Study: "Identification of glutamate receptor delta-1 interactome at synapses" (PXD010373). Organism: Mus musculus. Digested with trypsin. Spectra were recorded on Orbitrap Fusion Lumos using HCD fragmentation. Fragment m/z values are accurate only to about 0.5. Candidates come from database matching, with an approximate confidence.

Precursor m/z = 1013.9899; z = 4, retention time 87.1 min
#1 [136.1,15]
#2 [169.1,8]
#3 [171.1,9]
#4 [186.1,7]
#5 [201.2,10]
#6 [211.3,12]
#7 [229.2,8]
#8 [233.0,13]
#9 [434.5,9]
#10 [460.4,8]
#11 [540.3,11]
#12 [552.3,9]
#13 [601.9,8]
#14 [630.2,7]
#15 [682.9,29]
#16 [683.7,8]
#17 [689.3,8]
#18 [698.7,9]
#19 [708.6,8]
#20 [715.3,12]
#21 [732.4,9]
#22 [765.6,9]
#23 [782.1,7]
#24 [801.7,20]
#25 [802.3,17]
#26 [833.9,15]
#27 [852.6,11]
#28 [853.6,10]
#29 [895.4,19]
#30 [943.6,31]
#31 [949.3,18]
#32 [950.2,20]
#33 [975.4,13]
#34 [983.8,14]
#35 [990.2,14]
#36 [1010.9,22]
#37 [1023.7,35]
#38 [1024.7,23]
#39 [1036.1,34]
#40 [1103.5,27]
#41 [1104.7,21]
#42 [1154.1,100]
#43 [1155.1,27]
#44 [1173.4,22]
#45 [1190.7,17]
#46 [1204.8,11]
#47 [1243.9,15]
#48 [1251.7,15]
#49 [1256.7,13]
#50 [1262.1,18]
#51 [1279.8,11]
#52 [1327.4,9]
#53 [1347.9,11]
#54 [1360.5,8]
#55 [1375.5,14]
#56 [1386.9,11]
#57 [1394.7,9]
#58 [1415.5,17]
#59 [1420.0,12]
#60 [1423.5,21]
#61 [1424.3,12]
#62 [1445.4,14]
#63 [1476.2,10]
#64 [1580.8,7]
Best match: QTQFGGLNTPYPGGLNTPYPGGMTPGLMTPGTGELDMRK with an M+1 precursor [moderate]
Fragment ions: 1103.5 y10, 552.3 y10 2+, 852.6 y16 2+, 975.4 y19 2+, 1023.7 y20 2+, 682.9 y20 3+, 1423.5 y28 2+, 1036.1 y30 3+, 732.4 b7, 715.3 b7-NH3, 943.6 y28-H2O 3+ or y28-NH3 3+, 949.3 y8 or y28 3+, 136.1 imm. Y, 1104.7 y10 M+1